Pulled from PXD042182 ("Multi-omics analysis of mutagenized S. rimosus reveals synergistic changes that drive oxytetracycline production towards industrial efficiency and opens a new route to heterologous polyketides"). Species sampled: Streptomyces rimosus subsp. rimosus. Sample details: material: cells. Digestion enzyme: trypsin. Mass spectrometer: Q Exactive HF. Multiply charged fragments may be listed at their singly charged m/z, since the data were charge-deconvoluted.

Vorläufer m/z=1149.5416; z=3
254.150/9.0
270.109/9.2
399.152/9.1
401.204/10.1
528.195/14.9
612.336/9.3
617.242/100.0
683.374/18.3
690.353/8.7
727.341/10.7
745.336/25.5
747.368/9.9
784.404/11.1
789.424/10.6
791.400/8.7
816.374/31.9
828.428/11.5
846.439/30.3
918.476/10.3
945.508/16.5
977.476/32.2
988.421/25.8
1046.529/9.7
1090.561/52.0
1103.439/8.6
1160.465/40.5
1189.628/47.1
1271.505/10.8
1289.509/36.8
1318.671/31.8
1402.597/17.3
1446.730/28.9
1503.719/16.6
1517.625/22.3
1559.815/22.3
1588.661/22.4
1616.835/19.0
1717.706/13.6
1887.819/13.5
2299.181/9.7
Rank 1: ASIEFDKWIVEQLGLEADIEGDGDAKPGDEEA
P(correct): 0.99
Other possibilities: -
Molecular formula: C150H228N36O57 | Error: -0.6 ppm | Bond coverage: 20 of 31 | Taxon: Streptomyces rimosus | Order not shown by the fragments: A1-E4, F5-K7, G23-D24, P27-A32
Fragment assignments: y6 (617.242), y7 (745.336), y8 (816.374), y10 (988.421), y11 (1103.439), y12 (1160.465), y13 (1289.509), y14 (1402.597), y15 (1517.625), y16 (1588.661), y17 (1717.706), y19 (1887.819), b4 (401.204), b7 (791.400), b8 (977.476), b9 (1090.561), b10 (1189.628), b11 (1318.671), b12 (1446.730), b13 (1559.815), b14 (1616.835), y13-18 (1271.505), b3-18 (254.150), internal PGD (270.109), internal PGDE (399.152), internal PGDEE (528.195)